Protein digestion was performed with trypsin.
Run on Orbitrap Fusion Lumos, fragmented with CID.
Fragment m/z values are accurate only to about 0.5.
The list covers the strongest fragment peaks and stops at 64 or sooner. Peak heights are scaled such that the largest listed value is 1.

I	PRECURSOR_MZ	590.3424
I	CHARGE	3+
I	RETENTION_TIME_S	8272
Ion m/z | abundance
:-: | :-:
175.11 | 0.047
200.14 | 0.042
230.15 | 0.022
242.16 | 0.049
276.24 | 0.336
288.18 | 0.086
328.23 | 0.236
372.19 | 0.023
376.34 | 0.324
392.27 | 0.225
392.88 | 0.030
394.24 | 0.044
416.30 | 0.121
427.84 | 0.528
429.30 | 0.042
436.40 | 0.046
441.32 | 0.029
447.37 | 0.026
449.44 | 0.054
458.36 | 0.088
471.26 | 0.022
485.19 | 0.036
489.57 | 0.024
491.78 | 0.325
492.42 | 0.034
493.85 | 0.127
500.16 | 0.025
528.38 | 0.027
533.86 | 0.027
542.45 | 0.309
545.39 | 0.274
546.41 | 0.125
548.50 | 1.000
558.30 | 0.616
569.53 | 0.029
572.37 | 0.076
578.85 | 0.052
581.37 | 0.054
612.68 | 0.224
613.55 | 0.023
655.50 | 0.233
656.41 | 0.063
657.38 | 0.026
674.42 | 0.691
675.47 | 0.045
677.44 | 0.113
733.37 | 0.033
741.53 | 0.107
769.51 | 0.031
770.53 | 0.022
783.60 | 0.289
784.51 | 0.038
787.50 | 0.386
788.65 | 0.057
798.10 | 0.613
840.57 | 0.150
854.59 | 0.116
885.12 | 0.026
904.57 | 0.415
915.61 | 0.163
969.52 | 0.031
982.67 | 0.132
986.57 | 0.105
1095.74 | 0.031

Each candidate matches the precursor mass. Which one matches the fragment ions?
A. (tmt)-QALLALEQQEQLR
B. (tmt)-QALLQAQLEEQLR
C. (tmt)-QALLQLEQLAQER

Answer: B

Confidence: very high
Peak assignments: {"175.11": "y1", "288.18": "y2", "394.24": "y6 2+", "416.30": "y3", "427.84": "b6 2+", "429.30": "b2", "458.36": "y7 2+", "491.78": "b7 2+", "493.85": "y8 2+", "528.38": "y4-NH3", "542.45": "b3", "545.39": "y4", "546.41": "y4 isotope", "548.50": "b8 2+", "655.50": "b4", "674.42": "y5", "675.47": "y5 isotope", "677.44": "b10 2+", "741.53": "b11 2+", "769.51": "y6-H2O", "783.60": "b5", "784.51": "b5 isotope", "787.50": "y6", "788.65": "y6 isotope", "798.10": "b12 2+", "854.59": "b6", "915.61": "y7", "982.67": "b7", "986.57": "y8", "1095.74": "b8"}